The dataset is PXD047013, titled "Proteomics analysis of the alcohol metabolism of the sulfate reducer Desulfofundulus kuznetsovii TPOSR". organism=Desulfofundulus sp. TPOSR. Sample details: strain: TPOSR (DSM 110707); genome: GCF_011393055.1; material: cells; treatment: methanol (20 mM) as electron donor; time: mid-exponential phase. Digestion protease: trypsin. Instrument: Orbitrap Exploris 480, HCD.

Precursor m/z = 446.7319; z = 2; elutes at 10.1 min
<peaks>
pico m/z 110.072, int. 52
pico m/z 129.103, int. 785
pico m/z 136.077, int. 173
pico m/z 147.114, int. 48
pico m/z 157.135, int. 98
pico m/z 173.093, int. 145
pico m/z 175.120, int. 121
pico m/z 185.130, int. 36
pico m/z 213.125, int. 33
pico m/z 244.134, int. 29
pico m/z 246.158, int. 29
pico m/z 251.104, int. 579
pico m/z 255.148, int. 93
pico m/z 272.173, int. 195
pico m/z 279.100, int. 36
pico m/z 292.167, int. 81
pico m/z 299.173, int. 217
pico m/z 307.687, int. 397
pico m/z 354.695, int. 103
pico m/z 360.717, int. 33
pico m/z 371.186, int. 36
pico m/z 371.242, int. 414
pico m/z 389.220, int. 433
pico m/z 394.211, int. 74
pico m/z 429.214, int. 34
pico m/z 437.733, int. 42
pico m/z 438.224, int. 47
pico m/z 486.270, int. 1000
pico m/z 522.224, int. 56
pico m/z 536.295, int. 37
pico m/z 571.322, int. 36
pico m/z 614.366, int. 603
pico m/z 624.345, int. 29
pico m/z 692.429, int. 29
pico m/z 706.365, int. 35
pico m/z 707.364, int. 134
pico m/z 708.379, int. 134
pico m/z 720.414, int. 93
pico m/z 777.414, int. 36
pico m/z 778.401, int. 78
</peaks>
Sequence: DYKDVPR, near certain, 99%
Formula: C39H61N11O13 | Calculated monoisotopic mass: 891.4450 Da | Error: +4.7 ppm | Bonds covered: 6 of 6 | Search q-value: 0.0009 | Cleavage: one end was not made by the enzyme
What each peak is: y4 (486.270); y5 (614.366); a2 (251.104); y6++ (389.220); y3 (371.242); y5++ (307.687); y5-NH3++ (299.173); y2 (272.173); imm. Y (136.077); y1 (175.120); y2-NH3 (255.148); YK internal (292.167); b4 (522.224); b2 (279.100)